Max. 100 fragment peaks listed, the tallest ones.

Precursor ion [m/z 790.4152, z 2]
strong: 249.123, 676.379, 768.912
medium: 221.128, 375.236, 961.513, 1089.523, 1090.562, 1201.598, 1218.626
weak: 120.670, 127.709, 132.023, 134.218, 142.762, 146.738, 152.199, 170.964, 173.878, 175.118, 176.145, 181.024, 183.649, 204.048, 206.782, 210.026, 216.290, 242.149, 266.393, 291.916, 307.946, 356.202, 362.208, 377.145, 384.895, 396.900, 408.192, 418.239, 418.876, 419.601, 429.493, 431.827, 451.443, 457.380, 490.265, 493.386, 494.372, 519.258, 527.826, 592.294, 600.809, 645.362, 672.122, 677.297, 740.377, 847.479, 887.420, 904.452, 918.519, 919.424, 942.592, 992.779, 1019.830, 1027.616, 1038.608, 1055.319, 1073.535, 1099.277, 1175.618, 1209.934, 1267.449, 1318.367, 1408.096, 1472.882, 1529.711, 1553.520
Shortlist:
#1 TFIQENK(+43.01)PGFSLR - 0.90
Intensity explained: 48%; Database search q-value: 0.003; Measured neutral mass: 1578.816 Da; Order not fixed by the main ion series: T1-F2, P8-F10, S11-L12
Assigned peaks:
- y1, 175.118
- y3, 375.236
- y6, 676.379
- y7, 847.479
- y8, 961.513
- y9, 1090.562
- y10, 1218.626
- b2, 249.123
- b3, 362.208
- b4, 490.265
- b7, 904.452
- y9-NH3, 1073.535
- y10-NH3, 1201.598
- y10-H2O^2, 600.809
- b7-NH3, 887.420
- a2, 221.128
- internal IQ, 242.149

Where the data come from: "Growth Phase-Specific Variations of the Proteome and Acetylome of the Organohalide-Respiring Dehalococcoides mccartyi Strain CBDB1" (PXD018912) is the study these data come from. The sample is from Dehalococcoides mccartyi CBDB1. Urea lysis with freeze/thaw and sonication, DTT/IAA, trypsin digestion, C18 desalting; acetyl-lysine peptides enriched with PTMScan antibody beads; nanoLC C18 100 min gradient, Orbitrap Fusion or Q Exactive HF, HCD data-dependent acquisition. Sample conditions: strain: CBDB1; material: cells; medium: carbonate-buffered synthetic medium with acetate, hydrogen and 1,2,3-trichlorobenzene. The peptides come from proteins digested with trypsin.